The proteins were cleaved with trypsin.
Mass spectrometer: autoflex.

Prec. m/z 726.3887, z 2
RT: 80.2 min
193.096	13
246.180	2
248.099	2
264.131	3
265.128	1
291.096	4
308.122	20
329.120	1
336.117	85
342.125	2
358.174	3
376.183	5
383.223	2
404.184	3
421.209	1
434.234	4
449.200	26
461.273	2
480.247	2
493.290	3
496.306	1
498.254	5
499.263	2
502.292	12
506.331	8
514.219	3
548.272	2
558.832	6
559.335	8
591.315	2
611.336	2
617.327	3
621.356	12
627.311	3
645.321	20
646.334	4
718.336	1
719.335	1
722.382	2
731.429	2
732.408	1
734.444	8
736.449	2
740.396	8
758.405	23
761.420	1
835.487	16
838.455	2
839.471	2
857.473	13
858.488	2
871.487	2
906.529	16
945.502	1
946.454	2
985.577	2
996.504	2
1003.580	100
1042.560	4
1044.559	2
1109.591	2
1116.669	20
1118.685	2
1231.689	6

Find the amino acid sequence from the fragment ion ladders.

The neutral mass is 1450.763 Da for the 2+ precursor at m/z 726.3887.

y ions, from the C-terminus, starting at water plus a proton (19.018):
y2 246.180: +227.162 = possibly K + V
y4 506.331: +260.151 = possibly F + L/I
y5 621.356: +115.025 = D
y6 734.444: +113.088 = L/I
y7 835.487: +101.043 = T
y8 906.529: +71.042 = A
y9 1003.580: +97.051 = P
y10 1116.669: +113.089 = L/I
y11 1231.689: +115.020 = D
Final y -> MH+: 220.08 = Y with the terminal +57.02

b ladder, read from the N-terminal end, beginning with a proton (1.007):
b 336.117: +335.110 = residues not identified by this step
b 449.200: +113.083 = L/I
b 718.336: +269.136 = residues not identified by this step
b 946.454: +228.118 = possibly D + L/I, or E + V

From these steps alone: [+57.0215]-YDLPATLD(260.151 Da)(227.162 Da). L is written for L/I.

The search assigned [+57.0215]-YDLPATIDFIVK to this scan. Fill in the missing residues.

The gap of 260.151 is FI, calculated 260.152.
The gap of 227.162 is VK, calculated 227.163.
Total: 1450.771 Da calculated, 1450.763 Da from the precursor.

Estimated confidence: 85%
Matched peaks:
193.10,a(1)
246.18,y(2)
308.12,a(2)
336.12,b(2)
376.18,IDF internal
421.21,a(3)
449.20,b(3)
493.29,y(9)-H2O^2
498.25,PATID internal
502.29,y(9)^2
506.33,y(4)
558.83,y(10)^2
559.34,y(10)^2 13C
621.36,y(5)
645.32,PATIDF internal
718.34,b(6)
734.44,y(6)
835.49,y(7)
906.53,y(8)
946.45,b(8)
985.58,y(9)-H2O
1003.58,y(9)
1116.67,y(10)
1231.69,y(11)